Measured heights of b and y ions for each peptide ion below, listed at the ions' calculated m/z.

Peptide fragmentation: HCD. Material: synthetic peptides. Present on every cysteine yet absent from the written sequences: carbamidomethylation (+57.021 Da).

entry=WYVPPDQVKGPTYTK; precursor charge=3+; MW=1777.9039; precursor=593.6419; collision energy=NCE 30
1) 665.854  100% = y12 2+
2) 666.346  66% = y6
3) 350.150  15% = b2
4) 715.388  13% = y13 2+
5) 617.327  12% = y11 2+
6) 1233.647  7% = y11
7) 248.160  3% = y2
8) 794.441  3% = y7
9) 147.113  2% = y1
10) 449.218  2% = b3
11) 796.920  2% = y14 2+
12) 568.801  1% = y10 2+
13) 609.324  1% = y5
14) 1136.595  1% = y10
15) 1330.700  1% = y12

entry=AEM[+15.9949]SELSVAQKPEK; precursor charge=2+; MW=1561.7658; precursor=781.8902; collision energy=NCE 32
1) 886.499  100% = y8
2) 373.208  92% = y3
3) 999.583  76% = y9
4) 700.399  62% = y6
5) 799.467  38% = y7
6) 1215.658  38% = y11
7) 501.303  32% = y4
8) 681.850  32% = y12 2+
9) 348.122  27% = b3
10) 708.837  27% = b13 2+
11) 201.087  24% = b2
12) 564.197  19% = b5
13) 629.362  19% = y5
14) 1128.626  19% = y10
15) 147.113  11% = y1
16) 677.281  11% = b6
17) 435.154  8% = b4
18) 276.155  5% = y2
19) 608.333  5% = y11 2+
20) 746.372  5% = y13 2+

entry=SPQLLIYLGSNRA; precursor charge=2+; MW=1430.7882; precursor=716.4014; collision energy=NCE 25
1) 780.400  100% = y7
2) 893.484  94% = y8
3) 539.319  64% = b5
4) 1006.568  58% = y9
5) 504.252  56% = y5
6) 426.235  53% = b4
7) 617.337  39% = y6
8) 652.403  36% = b6
9) 1119.652  22% = y10
10) 313.151  19% = b3
11) 815.466  19% = b7
12) 672.885  14% = y12 2+
13) 928.550  14% = b8
14) 447.231  11% = y4
15) 185.092  8% = b2
16) 1247.711  8% = y11
17) 624.359  6% = y11 2+

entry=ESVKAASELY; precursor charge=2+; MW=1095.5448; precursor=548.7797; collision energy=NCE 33
1) 182.081  100% = y1
2) 802.394  32% = b8
3) 295.165  18% = y2
4) 217.082  11% = b2
5) 586.320  11% = b6
6) 915.478  11% = b9
7) 673.352  4% = b7